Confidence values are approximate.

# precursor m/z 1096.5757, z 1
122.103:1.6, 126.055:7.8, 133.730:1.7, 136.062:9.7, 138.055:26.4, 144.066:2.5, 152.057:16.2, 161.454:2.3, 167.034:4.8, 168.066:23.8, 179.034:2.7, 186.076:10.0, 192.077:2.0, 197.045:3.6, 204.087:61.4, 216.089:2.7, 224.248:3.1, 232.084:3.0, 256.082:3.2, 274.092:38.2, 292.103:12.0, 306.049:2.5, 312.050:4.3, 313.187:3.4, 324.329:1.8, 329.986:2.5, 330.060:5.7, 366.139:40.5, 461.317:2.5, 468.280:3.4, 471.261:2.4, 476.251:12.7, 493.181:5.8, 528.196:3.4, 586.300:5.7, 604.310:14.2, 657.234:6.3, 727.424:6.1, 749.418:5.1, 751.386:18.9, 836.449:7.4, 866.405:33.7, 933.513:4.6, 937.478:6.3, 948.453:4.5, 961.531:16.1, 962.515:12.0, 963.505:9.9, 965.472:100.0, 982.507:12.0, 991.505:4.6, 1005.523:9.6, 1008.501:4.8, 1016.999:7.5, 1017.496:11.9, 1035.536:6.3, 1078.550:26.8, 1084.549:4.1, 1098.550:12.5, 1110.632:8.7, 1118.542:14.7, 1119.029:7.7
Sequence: YPSKQFDVL (very strong)
Modified residues: none
Molecular formula: C52H77N11O15
Calculated monoisotopic mass: 1095.5601 Da
Mass error: +7.6 ppm
Share of listed intensity explained: 34%
Protein's organism: Homo sapiens
Precursor neutral mass: 1095.568 Da
Ion assignments: 313.187 int PSK; 476.251 b4; 586.300 b5-18; 604.310 b5; 749.418 y6; 751.386 b6; 836.449 y7; 866.405 b7; 933.513 y8; 937.478 a8; 948.453 b8-17; 965.472 b8; 1078.550 prec-18

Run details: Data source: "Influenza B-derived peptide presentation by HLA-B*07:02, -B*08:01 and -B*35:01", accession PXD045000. This one is from Homo sapiens. Experimental condition: strain: C1R.B*35:01; material: B-lymphoblastoid cells; genotype: transfected with HLA-B*35:01; treatment: uninfected; extract: HLA class I peptides immunopurified with W6/32 antibody; fraction: pool 1. The spectra come from peptides that were not subjected to protease digestion. MS used: Q Exactive.